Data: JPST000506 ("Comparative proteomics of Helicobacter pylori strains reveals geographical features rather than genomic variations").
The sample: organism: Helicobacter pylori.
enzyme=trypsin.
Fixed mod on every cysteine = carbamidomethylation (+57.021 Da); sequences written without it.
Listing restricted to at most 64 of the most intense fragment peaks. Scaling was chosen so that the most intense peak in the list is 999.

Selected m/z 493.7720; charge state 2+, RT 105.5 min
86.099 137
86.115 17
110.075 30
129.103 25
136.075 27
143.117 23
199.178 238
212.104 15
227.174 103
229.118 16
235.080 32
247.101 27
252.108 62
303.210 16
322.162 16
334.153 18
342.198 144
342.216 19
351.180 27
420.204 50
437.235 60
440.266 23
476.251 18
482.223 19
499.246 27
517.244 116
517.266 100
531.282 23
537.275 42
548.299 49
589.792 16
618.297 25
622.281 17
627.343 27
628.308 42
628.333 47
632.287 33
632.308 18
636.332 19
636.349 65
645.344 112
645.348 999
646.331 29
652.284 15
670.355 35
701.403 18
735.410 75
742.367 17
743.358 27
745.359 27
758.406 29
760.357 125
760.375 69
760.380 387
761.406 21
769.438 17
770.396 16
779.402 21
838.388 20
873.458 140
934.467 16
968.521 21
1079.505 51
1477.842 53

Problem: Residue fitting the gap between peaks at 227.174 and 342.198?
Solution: Between the peaks lies a gap of 115.024, matching aspartate (D), for which the residue mass is 115.027.

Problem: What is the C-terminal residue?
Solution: The residue is lysine (K).

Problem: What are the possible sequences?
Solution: ILDPNMRK (confidence 90%)

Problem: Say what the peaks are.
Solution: [(86.099, "Imm-L/I"), (129.103, "y1-H2O"), (199.178, "a2"), (212.104, "internal PN"), (227.174, "b2"), (229.118, "internal LD"), (303.210, "y2"), (342.198, "b3"), (437.235, "y7^2"), (499.246, "internal PNMR"), (548.299, "y4"), (628.333, "y5-NH3"), (645.348, "y5"), (742.367, "y6-H2O"), (743.358, "y6-NH3"), (760.375, "y6"), (873.458, "y7")]

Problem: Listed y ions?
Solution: y2, y4, y5, y6 and y7.